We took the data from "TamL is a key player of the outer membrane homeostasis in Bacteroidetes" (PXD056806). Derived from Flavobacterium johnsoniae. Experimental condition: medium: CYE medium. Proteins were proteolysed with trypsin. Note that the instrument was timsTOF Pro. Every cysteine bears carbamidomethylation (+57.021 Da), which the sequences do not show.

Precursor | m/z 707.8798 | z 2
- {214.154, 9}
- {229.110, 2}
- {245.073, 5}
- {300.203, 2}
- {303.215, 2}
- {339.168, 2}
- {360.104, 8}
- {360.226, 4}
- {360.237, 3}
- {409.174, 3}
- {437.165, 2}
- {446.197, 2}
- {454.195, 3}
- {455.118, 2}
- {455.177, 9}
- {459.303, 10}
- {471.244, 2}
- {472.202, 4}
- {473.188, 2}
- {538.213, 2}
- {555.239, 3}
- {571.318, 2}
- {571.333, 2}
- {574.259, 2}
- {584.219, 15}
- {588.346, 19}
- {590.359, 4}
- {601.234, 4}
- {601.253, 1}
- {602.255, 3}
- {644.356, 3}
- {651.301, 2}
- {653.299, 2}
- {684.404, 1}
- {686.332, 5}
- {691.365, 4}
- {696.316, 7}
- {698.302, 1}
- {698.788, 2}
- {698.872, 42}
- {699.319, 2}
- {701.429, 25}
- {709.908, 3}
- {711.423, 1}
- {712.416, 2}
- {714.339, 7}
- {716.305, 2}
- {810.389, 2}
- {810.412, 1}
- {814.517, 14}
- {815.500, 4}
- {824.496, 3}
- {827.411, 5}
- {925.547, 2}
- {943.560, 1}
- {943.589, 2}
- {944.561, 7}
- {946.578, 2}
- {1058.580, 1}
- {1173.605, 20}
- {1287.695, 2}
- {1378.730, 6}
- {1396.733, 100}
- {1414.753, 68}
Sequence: QIDDEIIEVGKR
Chance of being right: 99%
Formula: C60H103N17O22
Theoretical neutral mass: 1413.7464 Da
Precursor mass error: -0.9 ppm
Intensity explained: 60%
Backbone bonds with an ion: 9 of 11
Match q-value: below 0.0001
Order not shown by the fragments: Q1-I2, K11-R12
Fragment assignments:
mz,ion
303.215,y2 +KR
360.237,y3 +G
459.303,y4 +V
588.346,y5 +E
701.429,y6 +I
814.517,y7 +I
943.560,y8 +E
1058.580,y9 +D
1173.605,y10 +D
472.202,b4
601.253,b5 +E
714.339,b6 +I
827.411,b7 +I
571.318,y5-NH3
684.404,y6-NH3
925.547,y8-H2O
339.168,b3-H2O
454.195,b4-H2O
455.177,b4-NH3
584.219,b5-NH3
696.316,b6-H2O
810.389,b7-NH3
214.154,a2
686.332,a6
698.872,p-H2O^2
1414.753,p
360.104,int. DDE
471.244,int. DEII
473.188,int. IDDE